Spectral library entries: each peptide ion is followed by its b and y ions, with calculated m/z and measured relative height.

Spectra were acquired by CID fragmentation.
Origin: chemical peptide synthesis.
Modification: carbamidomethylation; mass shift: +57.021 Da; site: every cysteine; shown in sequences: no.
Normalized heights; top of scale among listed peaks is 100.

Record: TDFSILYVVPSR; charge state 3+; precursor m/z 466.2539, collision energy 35
175.12: 2% y1
180.11: 2% y3++
217.08: 3% b2
229.64: 12% y4++
262.15: 1% y2
279.17: 6% y5++
359.20: 100% y3
360.71: 27% y6++
417.25: 3% y7++
451.18: 5% b4
458.27: 56% y4
517.31: 1% y9++
557.34: 11% y5
564.27: 3% b5
590.84: 12% y10++
648.35: 2% y11++
677.35: 13% b6
720.40: 5% y6
833.49: 1% y7
840.41: 20% b7
939.48: 23% b8
1038.55: 1% b9

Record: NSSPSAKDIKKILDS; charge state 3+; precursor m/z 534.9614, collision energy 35
202.08: 12% b2
221.08: 1% y2
288.17: 1% y5++
289.11: 1% b3
334.16: 1% y3
336.67: 1% b7++
352.22: 1% y6++
386.17: 1% b4
394.18: 1% b8++
408.76: 100% y7++
447.24: 1% y4
466.28: 3% y8++
473.20: 1% b5
514.77: 6% b10++
544.24: 1% b6
565.84: 2% y10++
575.34: 6% y5
578.82: 1% b11++
609.36: 4% y11++
635.36: 2% b12++
657.89: 64% y12++
672.33: 1% b7
691.90: 11% b13++
701.40: 51% y13++
703.43: 5% y6
744.92: 22% y14++
787.36: 23% b8
816.52: 1% y7
900.44: 1% b9
931.55: 1% y8
1059.64: 1% y9
1130.68: 1% y10

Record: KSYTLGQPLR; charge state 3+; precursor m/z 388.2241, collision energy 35
144.61: 1% y2++
175.12: 74% y1
190.10: 1% b3++
193.13: 40% y3++
216.13: 3% b2
257.16: 12% y4++
285.67: 39% y5++
288.20: 32% y2
297.17: 13% b5++
325.68: 41% b6++
342.21: 6% y6++
379.20: 32% b3
385.26: 1% y3
392.74: 1% y7++
438.23: 4% b8++
474.27: 3% y8++
480.25: 31% b4
494.78: 3% b9++
513.31: 17% y4
517.79: 10% y9++
570.34: 26% y5
593.33: 100% b5
650.35: 30% b6
683.42: 1% y6
778.41: 18% b7
784.47: 1% y7
875.46: 1% b8

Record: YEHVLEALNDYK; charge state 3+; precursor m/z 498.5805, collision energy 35
147.11: 2% y1
155.59: 1% y2++
213.11: 4% y3++
215.59: 2% b3++
265.12: 2% b4++
270.13: 4% y4++
293.11: 3% b2
310.18: 44% y2
321.67: 16% b5++
326.67: 18% y5++
362.19: 18% y6++
386.19: 31% b6++
421.71: 30% b7++
425.20: 11% y3
426.71: 11% y7++
430.17: 5% b3
478.25: 56% b8++
483.25: 10% y8++
529.24: 9% b4
532.78: 3% y9++
535.27: 4% b9++
539.25: 100% y4
592.78: 42% b10++
601.31: 7% y10++
642.32: 19% b5
652.33: 43% y5
665.84: 4% y11++
674.31: 5% b11++
723.37: 42% y6
771.37: 28% b6
842.40: 34% b7
852.41: 14% y7
955.49: 5% b8
1184.56: 1% b10

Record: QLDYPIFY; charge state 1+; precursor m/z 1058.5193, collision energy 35
329.15: 8% y2
357.18: 3% b3
442.23: 1% y3
520.24: 12% b4
539.29: 100% y4
617.29: 5% b5
702.35: 26% y5
730.38: 30% b6
817.38: 5% y6
877.45: 83% b7

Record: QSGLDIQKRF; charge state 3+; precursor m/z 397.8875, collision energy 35
166.09: 5% y1
216.10: 1% b2
273.12: 3% b3
289.67: 3% y4++
322.19: 5% y2
346.22: 100% y5++
386.20: 41% b4
403.73: 30% y6++
435.74: 1% b8++
450.28: 14% y3
460.27: 7% y7++
488.78: 34% y8++
501.23: 2% b5
513.79: 14% b9++
532.30: 7% y9++
578.34: 9% y4
614.31: 1% b6
691.42: 1% y5
742.37: 1% b7
806.45: 1% y6
870.47: 1% b8

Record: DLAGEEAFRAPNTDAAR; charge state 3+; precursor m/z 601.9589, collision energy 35
175.12: 1% y1
229.12: 10% b2
246.16: 1% y2
267.14: 1% y5++
300.16: 9% b3
317.19: 2% y3
324.16: 1% y6++
357.18: 3% b4
372.69: 10% y7++
408.20: 3% y8++
432.22: 1% y4
486.22: 24% b5
486.25: 24% y9++
495.24: 9% b9++
530.76: 11% b10++
533.27: 5% y5
559.79: 20% y10++
579.28: 3% b11++
595.31: 19% y11++
615.26: 3% b6
636.30: 1% b12++
647.31: 2% y6
659.83: 34% y12++
686.30: 6% b7
724.35: 11% y13++
744.34: 10% b14++
744.36: 10% y7
752.86: 77% y14++
779.86: 3% b15++
788.38: 100% y15++
815.38: 6% b16++
815.40: 6% y8
833.37: 5% b8
844.92: 1% y16++
971.50: 1% y9
989.47: 2% b9
1060.51: 3% b10
1189.61: 1% y11
1271.60: 1% b12

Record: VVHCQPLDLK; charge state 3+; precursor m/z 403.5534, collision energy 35
147.11: 4% y1
188.12: 1% y3++
199.14: 7% b2
248.62: 1% b4++
260.20: 58% y2
293.18: 17% y5++
312.65: 19% b5++
336.20: 5% b3
357.21: 2% y6++
361.18: 11% b6++
375.22: 14% y3
417.72: 11% b7++
437.23: 6% y7++
475.23: 100% b8++
488.31: 9% y4
496.23: 2% b4
505.76: 23% y8++
531.77: 3% b9++
555.29: 24% y9++
585.36: 36% y5
624.29: 17% b5
713.42: 1% y6
721.35: 1% b6
834.43: 1% b7
873.45: 1% y7
949.46: 1% b8

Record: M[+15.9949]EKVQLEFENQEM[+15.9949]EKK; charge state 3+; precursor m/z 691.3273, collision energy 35
202.63: 1% y3++
252.63: 1% b4++
275.21: 23% y2
276.15: 7% y4++
277.09: 19% b2
316.66: 1% b5++
373.20: 8% b6++
404.25: 5% y3
404.70: 5% y6++
405.18: 15% b3
437.72: 12% b7++
461.72: 35% y7++
504.25: 14% b4
511.25: 6% b8++
526.24: 12% y8++
551.29: 23% y4
575.78: 5% b9++
599.77: 97% y9++
632.31: 27% b5
664.30: 50% y10++
680.33: 44% y5
696.83: 5% b11++
720.84: 32% y11++
745.39: 36% b6
761.35: 17% b12++
784.87: 34% y12++
808.39: 16% y6
834.40: 100% y13++
834.87: 100% b13++
874.43: 64% b7
898.45: 71% y14++
899.39: 47% b14++
922.43: 47% y7
962.97: 15% y15++
963.43: 15% b15++
1021.50: 17% b8
1051.47: 22% y8
1150.54: 17% b9
1198.54: 18% y9
1264.59: 5% b10
1327.58: 4% y10
1392.65: 2% b11
1440.67: 1% y11
1521.69: 3% b12
1568.73: 1% y12
1668.72: 1% b13
1797.77: 1% b14

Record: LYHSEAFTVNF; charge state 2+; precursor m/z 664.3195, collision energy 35
277.15: 10% b2
280.13: 19% y2
351.17: 6% b6++
379.20: 8% y3
414.21: 5% b3
475.22: 3% b8++
480.25: 13% y4
501.25: 3% b4
524.76: 18% b9++
526.25: 5% y9++
581.78: 100% b10++
627.31: 16% y5
630.29: 8% b5
698.35: 2% y6
701.33: 6% b6
827.39: 2% y7
848.39: 19% b7
914.43: 6% y8
949.44: 11% b8
1048.51: 29% b9
1051.48: 2% y9
1162.55: 8% b10
1214.55: 1% y10

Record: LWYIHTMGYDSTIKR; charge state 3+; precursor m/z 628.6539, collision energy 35
175.12: 1% y1
208.65: 1% y3++
259.18: 1% y4++
300.17: 15% b2
302.69: 2% y5++
303.21: 2% y2
357.19: 1% b5++
360.21: 1% y6++
407.72: 1% b6++
416.30: 4% y3
441.74: 1% y7++
463.23: 6% b3
470.25: 2% y8++
473.24: 1% b7++
517.35: 2% y4
535.77: 3% y9++
576.32: 2% b4
583.28: 2% b9++
586.29: 9% y10++
604.38: 4% y5
640.79: 1% b10++
654.82: 20% y11++
684.31: 1% b11++
711.36: 19% y12++
713.38: 3% b5
719.40: 3% y6
734.83: 1% b12++
791.37: 1% b13++
792.90: 100% y13++
814.42: 1% b6
855.42: 1% b14++
882.47: 1% y7
885.94: 11% y14++
939.49: 3% y8
945.47: 1% b7
1002.49: 1% b8
1070.53: 2% y9
1165.55: 1% b9
1171.58: 1% y10
1280.58: 1% b10
1308.64: 1% y11
1421.72: 1% y12
1581.74: 1% b13

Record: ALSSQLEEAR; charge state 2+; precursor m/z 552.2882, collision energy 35
175.12: 4% y1
185.13: 18% b2
246.16: 12% y2
272.16: 6% b3
309.17: 1% y5++
359.19: 2% b4
373.20: 5% y6++
375.20: 24% y3
416.71: 2% y7++
460.23: 56% y8++
487.25: 15% b5
504.24: 39% y4
516.77: 8% y9++
600.34: 19% b6
617.33: 38% y5
729.38: 12% b7
745.38: 15% y6
832.42: 22% y7
858.42: 9% b8
919.45: 100% y8
929.46: 7% b9